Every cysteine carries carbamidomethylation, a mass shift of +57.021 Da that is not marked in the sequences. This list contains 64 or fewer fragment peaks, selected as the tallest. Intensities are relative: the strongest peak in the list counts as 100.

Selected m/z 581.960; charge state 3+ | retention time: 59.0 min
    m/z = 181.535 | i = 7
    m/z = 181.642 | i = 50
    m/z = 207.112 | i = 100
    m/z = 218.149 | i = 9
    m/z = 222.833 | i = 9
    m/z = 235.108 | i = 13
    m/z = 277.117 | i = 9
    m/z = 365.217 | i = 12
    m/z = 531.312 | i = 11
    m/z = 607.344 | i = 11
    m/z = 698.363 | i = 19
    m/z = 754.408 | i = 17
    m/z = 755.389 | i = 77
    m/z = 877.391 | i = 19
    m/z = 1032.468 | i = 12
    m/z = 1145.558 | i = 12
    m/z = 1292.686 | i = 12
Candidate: SFNADRDAIFELFAK
Match probability: 99%
Modified residues: none
Molecular formula: C80H118N20O24
Monoisotopic mass: 1742.8628 Da
From protein: Nuclear localization sequence-binding protein (NSR1, P27476)
Position in protein: 275-289
Taxon: Saccharomyces cerevisiae
Residues the ladder does not order: S1-F2, A4-A8, E11-L12, A14-K15
Peak identities:
207.112,a2
218.149,y2
235.108,b2
277.117,FE internal
365.217,y3
607.344,y5
698.363,y12(2+)
754.408,y6
755.389,y13(2+)
877.391,b8

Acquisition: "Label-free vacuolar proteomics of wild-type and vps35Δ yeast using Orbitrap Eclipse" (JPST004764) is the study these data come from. Sample species: Saccharomyces cerevisiae. Vacuole isolation from stationary-phase cells; digestion with the Preomics iST kit; label-free DDA on an Orbitrap Eclipse with FAIMS (-45/-65 V); Proteome Discoverer search against UniProt yeast, 1% FDR. Recorded for this sample: strain: BY4741; material: isolated vacuoles; genotype: vps35 deletion; time: stationary phase. Proteins were cut into peptides with trypsin. Instrument: Orbitrap Eclipse (fragmentation by HCD).